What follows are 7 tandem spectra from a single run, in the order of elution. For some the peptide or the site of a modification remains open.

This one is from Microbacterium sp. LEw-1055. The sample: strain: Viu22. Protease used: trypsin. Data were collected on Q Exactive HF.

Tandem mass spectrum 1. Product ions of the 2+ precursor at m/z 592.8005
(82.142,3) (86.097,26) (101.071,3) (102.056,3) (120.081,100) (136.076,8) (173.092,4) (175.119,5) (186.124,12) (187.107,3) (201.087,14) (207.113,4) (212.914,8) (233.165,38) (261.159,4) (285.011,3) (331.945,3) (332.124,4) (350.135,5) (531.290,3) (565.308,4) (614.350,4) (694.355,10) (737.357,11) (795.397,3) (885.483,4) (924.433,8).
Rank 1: FLETYGRPTT (probable)
Modifications: none
Chemical formula: C54H81N13O17
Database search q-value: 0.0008
What each peak is: 531.290 -> y5 | 694.355 -> y6 | 795.397 -> y7 | 924.433 -> y8 | 261.159 -> b2 | 102.056 -> y1-H2O | 233.165 -> a2 | 86.097 -> L/I immonium | 120.081 -> F immonium | 136.076 -> Y immonium

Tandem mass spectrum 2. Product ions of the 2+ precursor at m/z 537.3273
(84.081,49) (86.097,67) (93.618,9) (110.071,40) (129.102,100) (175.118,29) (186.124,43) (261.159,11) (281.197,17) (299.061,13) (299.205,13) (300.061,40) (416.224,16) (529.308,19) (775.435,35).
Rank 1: GKLFVLPSGR (confident)
Modifications: none
Chemical formula: C50H84N14O12
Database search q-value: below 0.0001
What each peak is: 175.118 -> y1 | 416.224 -> y4 | 529.308 -> y5 | 775.435 -> y7 | 186.124 -> b2 | 299.205 -> b3 | 281.197 -> b3-H2O | 261.159 -> internal-LF | 84.081 -> K-NH3 immonium | 86.097 -> L/I immonium

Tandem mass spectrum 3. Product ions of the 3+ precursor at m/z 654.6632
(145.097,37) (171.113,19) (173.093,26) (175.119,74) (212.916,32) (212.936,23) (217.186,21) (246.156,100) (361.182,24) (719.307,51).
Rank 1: LGMTRPVDFLIGADDDAR (probable)
Modifications: none
Chemical formula: C84H136N24O28S
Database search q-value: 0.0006
What each peak is: 175.119 -> y1 | 246.156 -> y2 | 361.182 -> y3 | 171.113 -> b2

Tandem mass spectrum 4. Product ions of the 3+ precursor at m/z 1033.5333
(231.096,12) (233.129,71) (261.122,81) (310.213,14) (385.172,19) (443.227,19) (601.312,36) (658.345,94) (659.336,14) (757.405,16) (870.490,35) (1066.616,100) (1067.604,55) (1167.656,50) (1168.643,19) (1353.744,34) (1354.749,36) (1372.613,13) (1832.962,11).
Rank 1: ETPTADQKLDDGTPYISVTPVLVGPEEVK (probable)
Modifications: none
Chemical formula: C137H220N32O49
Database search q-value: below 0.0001
What each peak is: 601.312 -> y5 | 658.345 -> y6 | 757.405 -> y7 | 870.490 -> y8 | 1066.616 -> y10 | 1167.656 -> y11 | 1353.744 -> y13 | 231.096 -> b2 | 1372.613 -> b13 | 233.129 -> internal-PY-CO | 261.122 -> internal-PY | 310.213 -> internal-PVL | 385.172 -> internal-PTAD | 1354.749 -> y13 M+1

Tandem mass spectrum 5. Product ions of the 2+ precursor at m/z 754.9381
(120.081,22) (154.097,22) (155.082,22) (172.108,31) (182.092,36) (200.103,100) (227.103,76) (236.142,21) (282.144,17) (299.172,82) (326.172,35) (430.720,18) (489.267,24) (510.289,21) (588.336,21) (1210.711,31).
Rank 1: QAVPEVLALVGLDGK (probable)
Modifications: none
Chemical formula: C68H117N17O21
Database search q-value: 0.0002
What each peak is: 489.267 -> y5 | 588.336 -> y6 | 1210.711 -> y12 | 200.103 -> b2 | 299.172 -> b3 | 182.092 -> b2-H2O | 282.144 -> b3-NH3 | 172.108 -> a2 | 227.103 -> internal-PE | 326.172 -> internal-VPE | 510.289 -> internal-PEVLA

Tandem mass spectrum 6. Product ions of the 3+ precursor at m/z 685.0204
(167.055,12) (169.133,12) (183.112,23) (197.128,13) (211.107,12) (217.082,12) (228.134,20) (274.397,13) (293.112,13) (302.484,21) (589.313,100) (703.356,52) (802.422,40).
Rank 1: LNFGVLSEVYEVNPVMSR (possible)
What each peak is: 589.313 -> y5 | 703.356 -> y6 | 802.422 -> y7 | 228.134 -> b2 | 211.107 -> b2-NH3 | 169.133 -> internal-PV-CO | 197.128 -> internal-PV | 217.082 -> internal-SE | 293.112 -> internal-YE

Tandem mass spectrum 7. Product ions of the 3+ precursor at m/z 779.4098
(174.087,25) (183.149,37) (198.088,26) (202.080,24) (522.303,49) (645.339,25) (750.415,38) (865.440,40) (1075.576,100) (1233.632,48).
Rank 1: NSFDLIVNTVSAPLDLDAYLR (probable)
Modifications: none
Chemical formula: C105H166N26O34
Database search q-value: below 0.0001
What each peak is: 522.303 -> y4 | 750.415 -> y6 | 865.440 -> y7 | 1075.576 -> y9 | 1233.632 -> y11 | 202.080 -> b2 | 174.087 -> a2